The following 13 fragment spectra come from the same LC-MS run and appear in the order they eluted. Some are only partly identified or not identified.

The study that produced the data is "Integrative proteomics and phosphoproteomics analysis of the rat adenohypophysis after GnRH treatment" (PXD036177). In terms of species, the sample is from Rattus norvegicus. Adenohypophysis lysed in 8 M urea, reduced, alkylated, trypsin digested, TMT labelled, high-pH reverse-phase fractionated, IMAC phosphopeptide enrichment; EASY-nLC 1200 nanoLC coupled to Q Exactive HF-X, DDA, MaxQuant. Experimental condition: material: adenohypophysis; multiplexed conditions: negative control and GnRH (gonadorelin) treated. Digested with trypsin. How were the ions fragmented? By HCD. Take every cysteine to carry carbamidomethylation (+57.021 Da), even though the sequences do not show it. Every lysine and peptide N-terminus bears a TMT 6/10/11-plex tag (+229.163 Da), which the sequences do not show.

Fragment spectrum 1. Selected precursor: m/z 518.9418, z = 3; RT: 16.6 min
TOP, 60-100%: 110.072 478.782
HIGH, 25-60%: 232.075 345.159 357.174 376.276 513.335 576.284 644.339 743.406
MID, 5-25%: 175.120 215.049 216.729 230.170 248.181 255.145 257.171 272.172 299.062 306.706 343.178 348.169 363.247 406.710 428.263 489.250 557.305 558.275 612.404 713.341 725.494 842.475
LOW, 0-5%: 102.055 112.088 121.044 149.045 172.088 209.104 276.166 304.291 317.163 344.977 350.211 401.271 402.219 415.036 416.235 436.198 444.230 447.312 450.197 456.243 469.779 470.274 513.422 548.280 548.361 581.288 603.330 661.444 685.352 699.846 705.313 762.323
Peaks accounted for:
175.120 → y1+ +R
272.172 → y2+ +P
428.263 → y4+ +GV
557.305 → y5+ +E
644.339 → y6+ +S
743.406 → y7+ +V
842.475 → y8+ +V
402.219 → b2+ +GD
489.250 → b3+ +S
576.284 → b4+ +S
713.341 → b5+ +H
357.174 → b5++
406.710 → b6++ +V
456.243 → b7++ +V
255.145 → y2-NH3+
558.275 → b4-H2O+
348.169 → b5-H2O++
685.352 → a5+
102.055 → immonium E
110.072 → immonium H
112.088 → immonium R-NH3
230.170 → intact tag
Leading candidate: GDSSHVVSEGVPR (prob. 99%)
Modified residues: only the fixed ones; Error: +2.2 ppm; Protein match: Cappuccino homolog (Mouse) (Bloc1s4, A6IJX8); Precursor neutral mass: 1553.804 Da

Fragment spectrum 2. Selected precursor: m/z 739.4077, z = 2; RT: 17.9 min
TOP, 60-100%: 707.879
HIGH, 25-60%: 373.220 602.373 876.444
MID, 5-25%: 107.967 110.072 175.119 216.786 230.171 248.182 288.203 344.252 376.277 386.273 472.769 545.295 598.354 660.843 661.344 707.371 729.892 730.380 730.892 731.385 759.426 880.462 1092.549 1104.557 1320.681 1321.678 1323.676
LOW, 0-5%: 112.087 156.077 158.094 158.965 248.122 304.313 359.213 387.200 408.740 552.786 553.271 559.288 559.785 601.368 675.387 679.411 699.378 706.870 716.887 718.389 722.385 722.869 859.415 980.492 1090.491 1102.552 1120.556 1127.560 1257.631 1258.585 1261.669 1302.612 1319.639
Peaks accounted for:
376.277 → y1+ +K
602.373 → y3+ +PE
880.462 → y5+ +YD
1092.549 → y7+ +PD
386.273 → b1+ +R
598.354 → b3+ +PD
876.444 → b5+ +YD
859.415 → b5-NH3+
730.892 → parent-NH3++
112.087 → immonium R-NH3
230.171 → intact tag
Leading candidate: RPDYDPEK (prob. 65%)
Precursor neutral mass: 1476.801 Da

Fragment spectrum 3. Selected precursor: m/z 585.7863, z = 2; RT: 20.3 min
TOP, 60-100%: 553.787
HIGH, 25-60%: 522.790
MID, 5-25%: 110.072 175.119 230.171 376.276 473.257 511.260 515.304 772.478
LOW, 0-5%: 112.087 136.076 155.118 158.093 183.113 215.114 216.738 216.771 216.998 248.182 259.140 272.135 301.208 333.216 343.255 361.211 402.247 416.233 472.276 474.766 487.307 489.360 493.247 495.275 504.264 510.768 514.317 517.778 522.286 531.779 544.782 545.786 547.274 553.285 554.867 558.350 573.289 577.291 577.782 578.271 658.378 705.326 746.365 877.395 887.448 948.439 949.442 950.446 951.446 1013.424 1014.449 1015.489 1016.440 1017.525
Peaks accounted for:
175.119 → y1+ +R
402.247 → y4+ +LGG
361.211 → b1+ +M
158.093 → y1-NH3+
215.114 → y2-NH3+
272.135 → y3-NH3+
746.365 → y7-CH4SO+
705.326 → b4-CH4SO+
333.216 → a1+
493.247 → a2+
553.787 → parent-CH4SO++
112.087 → immonium R-NH3
230.171 → intact tag
Leading candidate: MCM(+15.99)TLGGR (prob. 85%)
Modified residues: oxidation on M3; Error: +1.9 ppm; Protein match: AFG3 like matrix AAA peptidase subunit 2 (Afg3l2, F1LN92); Precursor neutral mass: 1169.558 Da

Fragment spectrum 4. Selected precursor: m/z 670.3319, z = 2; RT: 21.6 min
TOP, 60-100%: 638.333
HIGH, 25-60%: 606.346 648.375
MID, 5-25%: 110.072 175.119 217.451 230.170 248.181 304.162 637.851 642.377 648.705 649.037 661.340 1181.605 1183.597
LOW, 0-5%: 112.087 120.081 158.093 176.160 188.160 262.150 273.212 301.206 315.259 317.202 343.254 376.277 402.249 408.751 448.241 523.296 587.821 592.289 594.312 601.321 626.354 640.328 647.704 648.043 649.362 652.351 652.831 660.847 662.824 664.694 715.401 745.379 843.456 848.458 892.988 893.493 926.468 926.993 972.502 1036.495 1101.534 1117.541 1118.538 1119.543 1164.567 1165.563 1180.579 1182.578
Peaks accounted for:
175.119 → y1+ +R
304.162 → y2+ +E
745.379 → y6+
317.202 → b1+ +S
448.241 → b2+ +M
1036.495 → b7+
158.093 → y1-NH3+
715.401 → b5-CH4SO+
843.456 → b6-CH4SO+
972.502 → b7-CH4SO+
638.333 → parent-CH4SO++
112.087 → immonium R-NH3
230.170 → intact tag
Leading candidate: SMM(+15.99)ALQEER (prob. 85%)
Modified residues: oxidation on M3; Error: +1.3 ppm; Precursor neutral mass: 1338.649 Da

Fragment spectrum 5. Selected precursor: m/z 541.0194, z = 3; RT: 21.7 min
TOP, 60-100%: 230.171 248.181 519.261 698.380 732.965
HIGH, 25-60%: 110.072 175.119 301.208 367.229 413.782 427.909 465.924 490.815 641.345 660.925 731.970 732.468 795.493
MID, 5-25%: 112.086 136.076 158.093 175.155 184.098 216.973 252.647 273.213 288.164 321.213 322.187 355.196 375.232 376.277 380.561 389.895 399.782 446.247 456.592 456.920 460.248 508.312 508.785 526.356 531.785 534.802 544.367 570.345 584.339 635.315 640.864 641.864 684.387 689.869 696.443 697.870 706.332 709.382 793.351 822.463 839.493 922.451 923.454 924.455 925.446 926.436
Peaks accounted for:
376.277 → y1+ +K
544.367 → y3+ +PA
321.213 → y4++ +P
795.493 → y6+ +PG
660.925 → y9++ +PAK
301.208 → b1+ +A
413.782 → b4++ +PAK
490.815 → b6++ +PG
526.356 → y3-H2O+
273.213 → a1+
230.171 → intact tag
Leading candidate: APAKPGPPAK (prob. 99%)
Modified residues: only the fixed ones; Error: +2.0 ppm; Protein match: Nucleolar and coiled-body phosphoprotein 1 (Nolc1, P41777); Precursor neutral mass: 1620.036 Da

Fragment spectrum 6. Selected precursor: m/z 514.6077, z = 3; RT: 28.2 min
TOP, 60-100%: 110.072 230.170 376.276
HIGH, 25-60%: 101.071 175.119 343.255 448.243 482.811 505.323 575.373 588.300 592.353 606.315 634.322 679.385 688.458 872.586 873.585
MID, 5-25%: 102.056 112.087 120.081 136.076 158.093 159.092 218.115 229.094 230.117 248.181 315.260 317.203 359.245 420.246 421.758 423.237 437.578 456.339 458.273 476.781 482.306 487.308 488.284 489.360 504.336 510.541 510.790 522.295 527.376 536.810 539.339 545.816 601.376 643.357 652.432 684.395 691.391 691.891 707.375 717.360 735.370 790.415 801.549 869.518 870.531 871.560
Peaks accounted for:
376.276 → y1+ +K
505.323 → y2+ +E
592.353 → y3+ +S
679.385 → y4+ +S
317.203 → b1+ +S
448.243 → b2+ +M
634.322 → b3+ +W
735.370 → b4+ +T
487.308 → y2-H2O+
790.415 → y5-NH3+
717.360 → b4-H2O+
420.246 → a2+
707.375 → a4+
101.071 → immonium Q
102.056 → immonium E
159.092 → immonium W
230.170 → intact tag
Leading candidate: SMWTQSSEK (prob. 99%)
Modified residues: only the fixed ones; Error: +3.3 ppm; Protein match: MICOS complex subunit (Apool, A6IV95); Precursor neutral mass: 1540.801 Da

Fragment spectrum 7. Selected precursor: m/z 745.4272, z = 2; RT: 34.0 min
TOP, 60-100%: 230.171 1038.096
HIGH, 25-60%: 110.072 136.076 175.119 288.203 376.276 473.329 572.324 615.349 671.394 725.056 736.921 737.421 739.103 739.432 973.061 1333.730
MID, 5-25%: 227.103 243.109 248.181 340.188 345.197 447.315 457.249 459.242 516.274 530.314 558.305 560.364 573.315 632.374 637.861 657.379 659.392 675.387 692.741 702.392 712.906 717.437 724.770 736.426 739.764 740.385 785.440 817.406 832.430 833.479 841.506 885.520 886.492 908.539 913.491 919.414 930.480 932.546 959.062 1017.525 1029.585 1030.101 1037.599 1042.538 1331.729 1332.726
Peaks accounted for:
376.276 → y1+ +K
473.329 → y2+ +P
560.364 → y3+ +S
833.479 → y5+ +CL
932.546 → y6+ +V
345.197 → b1+ +D
459.242 → b2+ +N
558.305 → b3+ +V
657.379 → b4+ +V
817.406 → b5+ +C
930.480 → b6+ +L
1017.525 → b7+ +S
530.314 → a3+
736.426 → parent-H2O++
736.921 → parent-NH3++
230.171 → intact tag
737.421 → parent-NH3++ iso1
Leading candidate: DNVVCLSPK (prob. 99%)
Modified residues: only the fixed ones; Error: +1.5 ppm; Protein match: 60S ribosomal export protein NMD3 (Nmd3, F6PUQ7); Precursor neutral mass: 1488.840 Da

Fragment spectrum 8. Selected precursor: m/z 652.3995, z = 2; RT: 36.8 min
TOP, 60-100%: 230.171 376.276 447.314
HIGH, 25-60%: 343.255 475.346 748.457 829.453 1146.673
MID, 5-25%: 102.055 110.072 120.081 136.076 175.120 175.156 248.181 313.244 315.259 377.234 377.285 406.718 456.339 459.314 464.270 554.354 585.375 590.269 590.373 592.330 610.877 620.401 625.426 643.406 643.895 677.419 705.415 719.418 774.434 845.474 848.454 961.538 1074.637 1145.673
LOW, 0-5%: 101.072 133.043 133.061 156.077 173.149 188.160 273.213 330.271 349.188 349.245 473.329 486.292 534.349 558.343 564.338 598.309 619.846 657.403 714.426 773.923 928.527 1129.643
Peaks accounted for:
376.276 → y1+ +K
475.346 → y2+ +V
590.373 → y3+ +D
719.418 → y4+ +E
848.454 → y5+ +E
961.538 → y6+ +L
343.255 → b1+ +L
456.339 → b2+ +L
585.375 → b3+ +E
714.426 → b4+ +E
829.453 → b5+ +D
928.527 → b6+ +V
315.259 → a1+
102.055 → immonium E
230.171 → intact tag
Leading candidate: LLEEDVK (prob. 99%)
Modified residues: only the fixed ones; Error: +3.4 ppm; Precursor neutral mass: 1302.784 Da

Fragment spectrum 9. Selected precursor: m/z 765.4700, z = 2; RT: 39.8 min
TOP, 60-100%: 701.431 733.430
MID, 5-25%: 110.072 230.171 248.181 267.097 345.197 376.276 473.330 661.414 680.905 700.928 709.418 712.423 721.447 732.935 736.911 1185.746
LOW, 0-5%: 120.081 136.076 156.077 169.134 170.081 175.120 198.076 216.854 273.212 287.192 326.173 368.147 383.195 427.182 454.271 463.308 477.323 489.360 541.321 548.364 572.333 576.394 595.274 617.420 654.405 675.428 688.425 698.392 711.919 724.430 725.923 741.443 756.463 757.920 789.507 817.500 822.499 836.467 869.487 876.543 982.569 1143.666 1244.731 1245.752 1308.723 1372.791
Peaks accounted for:
376.276 → y1+ +K
477.323 → y2+ +T
548.364 → y3+ +A
789.507 → y6+ +GAI
876.543 → y7+ +S
1185.746 → y10+ +PVL
345.197 → b1+ +D
541.321 → b3+ +PV
654.405 → b4+ +L
741.443 → b5+ +S
869.487 → b7+ +GA
982.569 → b8+ +I
756.463 → parent-H2O++
230.171 → intact tag
Leading candidate: DPVLSGAIATK (prob. 90%)
Modified residues: only the fixed ones; Error: +1.6 ppm; Protein match: Choline/ethanolamine kinase (Chkb, O54783); Precursor neutral mass: 1528.925 Da

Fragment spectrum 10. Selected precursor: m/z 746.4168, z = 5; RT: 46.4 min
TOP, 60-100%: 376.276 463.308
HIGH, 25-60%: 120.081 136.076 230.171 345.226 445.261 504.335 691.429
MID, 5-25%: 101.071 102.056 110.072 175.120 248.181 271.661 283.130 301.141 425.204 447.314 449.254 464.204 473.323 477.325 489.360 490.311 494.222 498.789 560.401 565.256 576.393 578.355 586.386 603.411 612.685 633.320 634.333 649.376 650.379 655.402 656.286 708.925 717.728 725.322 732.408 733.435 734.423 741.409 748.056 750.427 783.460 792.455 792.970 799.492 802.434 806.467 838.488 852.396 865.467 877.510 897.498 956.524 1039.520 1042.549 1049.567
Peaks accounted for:
376.276 → y1+ +K
504.335 → y2+ +Q
603.411 → y3+ +V
750.427 → y4+ +M(+15.99)
865.467 → y5+ +D
445.261 → b2+ +SQ
655.402 → b4+ +PL
783.460 → b5+ +Q
897.498 → b6+ +N
586.386 → y3-NH3+
101.071 → immonium Q
136.076 → immonium Y
230.171 → intact tag
Leading candidate: SQPLQNVSAVLQKPNPLYNQNADM(+15.99)VQK (prob. 90%)
Modified residues: oxidation on M24; Error: +3.8 ppm; Protein match: RCG33497, isoform CRA_a (rCG_33497, A6HDQ0); Precursor neutral mass: 3727.048 Da

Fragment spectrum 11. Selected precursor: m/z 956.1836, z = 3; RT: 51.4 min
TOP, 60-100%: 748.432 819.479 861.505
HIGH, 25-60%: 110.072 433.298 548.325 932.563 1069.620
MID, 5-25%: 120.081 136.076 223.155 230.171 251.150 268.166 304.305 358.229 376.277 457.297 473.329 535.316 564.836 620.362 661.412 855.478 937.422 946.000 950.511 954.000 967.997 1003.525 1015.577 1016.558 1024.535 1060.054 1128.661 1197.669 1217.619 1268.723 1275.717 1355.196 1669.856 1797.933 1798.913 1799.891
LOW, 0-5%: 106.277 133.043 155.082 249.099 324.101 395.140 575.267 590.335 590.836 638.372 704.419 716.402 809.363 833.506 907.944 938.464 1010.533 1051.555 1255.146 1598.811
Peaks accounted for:
376.277 → y1+ +K
433.298 → y2+ +G
548.325 → y3+ +D
661.412 → y4+ +I
819.479 → y6+ +AS
932.563 → y7+ +I
1069.620 → y8+ +H
535.316 → y8++
1197.669 → y9+ +Q
1268.723 → y10+ +A
716.402 → y11++ +Y
1003.525 → y16++
1255.146 → y20++
358.229 → b1+ +Q
457.297 → b2+ +V
620.362 → b3+ +Y
748.432 → b4+ +Q
861.505 → b5+ +L
1015.577 → b7+ +PG
1128.661 → b8+ +L
1275.717 → b9+ +F
1598.811 → b11+ +CY
1669.856 → b12+ +A
1797.933 → b13+ +Q
967.997 → b14++ +H
1024.535 → b15++ +I
1060.054 → b16++ +A
1217.619 → b19++ +SID
590.335 → y9-H2O++
590.836 → y9-NH3++
946.000 → y15-H2O++
1051.555 → b16-NH3++
833.506 → a5+
950.511 → parent-NH3+++
155.082 → int(PG)
223.155 → int(HI-CO)
251.150 → int(HI)
268.166 → int(LPG)
324.101 → int(CY)
395.140 → int(CYA)
575.267 → int(PGLFC)
110.072 → immonium H
120.081 → immonium F
133.043 → immonium C(cam)
136.076 → immonium Y
230.171 → intact tag
Leading candidate: QVYQLPGLFCYAQHIASIDGK (prob. 99%)
Modified residues: only the fixed ones; Error: +1.3 ppm; Precursor neutral mass: 2865.529 Da

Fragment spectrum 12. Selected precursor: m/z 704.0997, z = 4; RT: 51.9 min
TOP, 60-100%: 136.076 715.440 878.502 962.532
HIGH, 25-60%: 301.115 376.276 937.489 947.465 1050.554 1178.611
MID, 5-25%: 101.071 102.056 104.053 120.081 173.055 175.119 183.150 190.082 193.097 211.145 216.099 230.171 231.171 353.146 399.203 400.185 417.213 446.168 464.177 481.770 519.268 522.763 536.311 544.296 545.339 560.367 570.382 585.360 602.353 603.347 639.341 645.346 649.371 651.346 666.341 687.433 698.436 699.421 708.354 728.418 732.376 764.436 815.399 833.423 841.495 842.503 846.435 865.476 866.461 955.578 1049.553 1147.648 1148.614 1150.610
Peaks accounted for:
376.276 → y1+ +K
536.311 → y2+ +C
651.346 → y3+ +D
708.354 → y4+ +G
585.360 → b3+ +NLQ
846.435 → b5+ +TC
947.465 → y7-H2O+
101.071 → immonium Q
102.056 → immonium E
104.053 → immonium M
230.171 → intact tag
Leading candidate: NLQTCMEVLEALCGGSLGDCK (prob. 90%)
Modified residues: only the fixed ones; Error: +2.3 ppm; Precursor neutral mass: 2812.370 Da

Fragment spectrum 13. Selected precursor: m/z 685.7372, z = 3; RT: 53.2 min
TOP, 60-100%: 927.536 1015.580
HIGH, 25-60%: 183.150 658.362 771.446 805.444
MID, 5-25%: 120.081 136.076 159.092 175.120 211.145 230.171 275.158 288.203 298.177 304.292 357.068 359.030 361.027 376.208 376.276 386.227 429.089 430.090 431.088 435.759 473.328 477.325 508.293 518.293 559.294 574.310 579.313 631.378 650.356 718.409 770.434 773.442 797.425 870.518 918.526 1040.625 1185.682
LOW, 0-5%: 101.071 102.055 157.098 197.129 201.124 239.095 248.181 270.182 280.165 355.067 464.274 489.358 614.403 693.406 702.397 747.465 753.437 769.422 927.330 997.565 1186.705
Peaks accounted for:
175.120 → y1+ +R
288.203 → y2+ +I
518.293 → y4+ +TE
631.378 → y5+ +I
718.409 → y6+ +S
805.444 → y7+ +S
918.526 → y8+ +L
1015.580 → y9+ +P
508.293 → y9++
1185.682 → y11+ +GL
559.294 → b3+ +AEE
658.362 → b4+ +V
771.446 → b5+ +L
870.518 → b6+ +V
927.536 → b7+ +G
1040.625 → b8+ +L
997.565 → y9-H2O+
753.437 → b5-H2O+
157.098 → int(VG)
183.150 → int(LP-CO)
201.124 → int(LS)
211.145 → int(LP)
270.182 → int(LVG)
280.165 → int(PLS-H2O)
298.177 → int(PLS)
102.055 → immonium E
230.171 → intact tag
Leading candidate: AEEVLVGLPLSSITEIR (prob. 99%)
Modified residues: only the fixed ones; Error: +3.5 ppm; Protein match: Synaptosomal-associated protein 47 (Snap47, Q6P6S0); Precursor neutral mass: 2054.190 Da